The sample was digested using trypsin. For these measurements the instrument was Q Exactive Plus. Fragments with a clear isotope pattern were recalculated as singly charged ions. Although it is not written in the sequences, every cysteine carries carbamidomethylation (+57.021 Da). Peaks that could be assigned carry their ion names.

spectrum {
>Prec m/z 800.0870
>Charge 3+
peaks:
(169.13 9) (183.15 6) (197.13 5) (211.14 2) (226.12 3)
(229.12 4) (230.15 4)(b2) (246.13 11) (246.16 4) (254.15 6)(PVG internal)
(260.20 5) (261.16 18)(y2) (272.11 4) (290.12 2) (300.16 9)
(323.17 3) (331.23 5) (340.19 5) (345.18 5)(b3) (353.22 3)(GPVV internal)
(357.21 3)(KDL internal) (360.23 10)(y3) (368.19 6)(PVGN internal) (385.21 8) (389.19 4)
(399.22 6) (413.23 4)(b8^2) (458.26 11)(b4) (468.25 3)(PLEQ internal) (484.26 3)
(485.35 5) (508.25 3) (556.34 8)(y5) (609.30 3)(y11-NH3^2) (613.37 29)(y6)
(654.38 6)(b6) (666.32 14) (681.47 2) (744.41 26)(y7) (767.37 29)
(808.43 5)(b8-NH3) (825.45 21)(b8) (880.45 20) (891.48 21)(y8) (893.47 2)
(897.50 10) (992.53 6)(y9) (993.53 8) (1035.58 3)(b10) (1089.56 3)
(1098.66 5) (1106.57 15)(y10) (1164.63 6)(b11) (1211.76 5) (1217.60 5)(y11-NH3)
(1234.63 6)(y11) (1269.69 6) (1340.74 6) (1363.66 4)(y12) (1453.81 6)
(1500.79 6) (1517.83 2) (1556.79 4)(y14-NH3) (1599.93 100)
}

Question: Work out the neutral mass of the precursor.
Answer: That works out to 2397.239 Da: (m/z − 1.00728) × 3.

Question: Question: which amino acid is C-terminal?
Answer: The residue is lysine (K).

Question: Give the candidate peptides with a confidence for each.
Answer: TKDLPVGNPLEQNTFMGPVVNK (0.99)

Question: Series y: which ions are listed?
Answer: y2, y3, y5, y6, y7, y8, y9, y10, y11 and y12.

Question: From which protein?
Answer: L-glutamate gamma-semialdehyde dehydrogenase (rocA, A0A060HLX1), residues 343 to 364.

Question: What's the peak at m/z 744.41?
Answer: The peak at m/z 744.41 is y7: the last 7 residues (MGPVVNK), charge 1+.